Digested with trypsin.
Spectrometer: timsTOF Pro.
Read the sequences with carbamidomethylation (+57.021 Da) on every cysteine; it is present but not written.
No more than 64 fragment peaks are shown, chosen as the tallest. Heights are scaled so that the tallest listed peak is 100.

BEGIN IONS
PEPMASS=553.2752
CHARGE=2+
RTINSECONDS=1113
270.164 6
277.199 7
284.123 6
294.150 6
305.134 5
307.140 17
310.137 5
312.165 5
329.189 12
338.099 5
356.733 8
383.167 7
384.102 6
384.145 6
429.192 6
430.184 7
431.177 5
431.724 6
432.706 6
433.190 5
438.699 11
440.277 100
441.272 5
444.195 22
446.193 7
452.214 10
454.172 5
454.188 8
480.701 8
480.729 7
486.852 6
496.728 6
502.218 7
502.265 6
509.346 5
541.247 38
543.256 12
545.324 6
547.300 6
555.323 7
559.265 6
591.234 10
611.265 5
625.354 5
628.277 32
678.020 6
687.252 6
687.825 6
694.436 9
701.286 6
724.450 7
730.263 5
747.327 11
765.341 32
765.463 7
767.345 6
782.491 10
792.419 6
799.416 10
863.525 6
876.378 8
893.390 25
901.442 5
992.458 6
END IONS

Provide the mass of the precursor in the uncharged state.
1104.536 Da. Working: subtract the proton mass 1.00728 from the m/z, then multiply by 2.

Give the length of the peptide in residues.
Number of residues: 9.

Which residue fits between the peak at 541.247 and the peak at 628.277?
Observed 87.030, residue mass 87.032, matched to serine (S).

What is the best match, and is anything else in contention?
IVQHSPHCK [99%]

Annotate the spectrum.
[(307.140, "y2"), (444.195, "y3"), (541.247, "y4"), (628.277, "y5"), (765.341, "y6"), (383.167, "y6^2+"), (893.390, "y7"), (992.458, "y8"), (496.728, "y8^2+"), (799.416, "b7"), (747.327, "y6-H2O")]

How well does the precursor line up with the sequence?
By calculation the m/z is 553.2822, which means an error of -12.7 ppm.